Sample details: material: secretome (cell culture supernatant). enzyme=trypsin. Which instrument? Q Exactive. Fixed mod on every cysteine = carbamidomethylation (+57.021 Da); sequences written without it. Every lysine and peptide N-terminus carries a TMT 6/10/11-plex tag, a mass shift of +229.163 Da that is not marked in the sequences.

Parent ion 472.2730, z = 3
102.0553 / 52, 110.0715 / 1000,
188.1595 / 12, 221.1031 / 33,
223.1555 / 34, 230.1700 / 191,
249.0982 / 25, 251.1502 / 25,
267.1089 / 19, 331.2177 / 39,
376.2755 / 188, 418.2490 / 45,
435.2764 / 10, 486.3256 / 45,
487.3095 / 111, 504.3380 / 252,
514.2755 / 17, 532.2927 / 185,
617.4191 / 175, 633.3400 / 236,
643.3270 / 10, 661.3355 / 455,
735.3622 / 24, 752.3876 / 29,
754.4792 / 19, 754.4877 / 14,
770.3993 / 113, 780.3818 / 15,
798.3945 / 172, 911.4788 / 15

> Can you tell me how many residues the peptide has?
Its length is 8 residues.

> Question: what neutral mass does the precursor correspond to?
Using (m/z − 1.00728) × 3, the mass is 1413.797 Da.

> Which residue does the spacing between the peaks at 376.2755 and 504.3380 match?
Spacing 128.0625 -> glutamine (Q), residue mass 128.0586.

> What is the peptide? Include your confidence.
TSNEHLQK
Match probability: 0.99
Other possibilities: none

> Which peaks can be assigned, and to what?
102.06 immonium E
110.07 immonium H
223.16 int HL-CO
230.17 whole tag
249.10 int EH-H2O
251.15 int HL
267.11 int EH
331.22 b1
376.28 y1
418.25 b2
486.33 y2-H2O
487.31 y2-NH3
504.34 y2
532.29 b3
617.42 y3
633.34 a4
643.33 b4-H2O
661.34 b4
754.48 y4
770.40 a5
780.38 b5-H2O
798.39 b5
911.48 b6

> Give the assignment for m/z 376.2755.
The ion observed at m/z 376.2755 is y1. It represents the last residue (K), charge 1+.

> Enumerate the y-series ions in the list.
y1, y2, y3 and y4.